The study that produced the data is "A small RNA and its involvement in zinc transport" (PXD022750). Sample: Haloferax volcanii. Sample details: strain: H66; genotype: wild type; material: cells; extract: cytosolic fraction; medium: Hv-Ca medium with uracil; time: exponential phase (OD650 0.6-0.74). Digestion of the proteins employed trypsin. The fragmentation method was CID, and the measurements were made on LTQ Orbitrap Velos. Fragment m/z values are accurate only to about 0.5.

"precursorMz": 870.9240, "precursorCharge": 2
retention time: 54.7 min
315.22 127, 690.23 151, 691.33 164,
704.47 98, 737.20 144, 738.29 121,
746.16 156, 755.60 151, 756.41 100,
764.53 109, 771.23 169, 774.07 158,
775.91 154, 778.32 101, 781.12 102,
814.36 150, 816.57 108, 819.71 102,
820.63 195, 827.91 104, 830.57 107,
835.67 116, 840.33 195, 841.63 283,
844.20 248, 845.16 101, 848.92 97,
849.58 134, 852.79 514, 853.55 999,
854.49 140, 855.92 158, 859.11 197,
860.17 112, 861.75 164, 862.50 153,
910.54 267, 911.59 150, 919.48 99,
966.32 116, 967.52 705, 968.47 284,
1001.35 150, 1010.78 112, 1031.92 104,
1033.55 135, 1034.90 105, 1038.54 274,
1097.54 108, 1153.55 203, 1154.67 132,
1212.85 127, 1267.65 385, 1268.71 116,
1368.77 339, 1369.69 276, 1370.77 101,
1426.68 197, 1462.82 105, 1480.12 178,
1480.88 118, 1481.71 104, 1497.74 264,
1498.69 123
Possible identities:
1. ATTVTNDAGGYFDLAPK (99%)
PTMs: none | Chemical formula: C77H117N19O27 | Precursor error: -1.8 ppm | Protein's organism: Haloferax volcanii | Precursor neutral mass: 1739.833 Da
Annotated peaks: 315.22: y(3) +APK, 853.55: y(7), 910.54: y(8) +G, 967.52: y(9) +G, 1038.54: y(10) +A, 1153.55: y(11) +D, 1267.65: y(12) +N, 1368.77: y(13) +T, 835.67: y(16)^2 +TTV, 1426.68: b(14), 1497.74: b(15) +A, 814.36: b(9)-NH3, 1033.55: b(11)-H2O, 854.49: y(7) isotope, 911.59: y(8) isotope, 968.47: y(9) isotope, 1154.67: y(11) isotope, 1268.71: y(12) isotope, 1369.69: y(13) isotope, 1498.69: b(15) isotope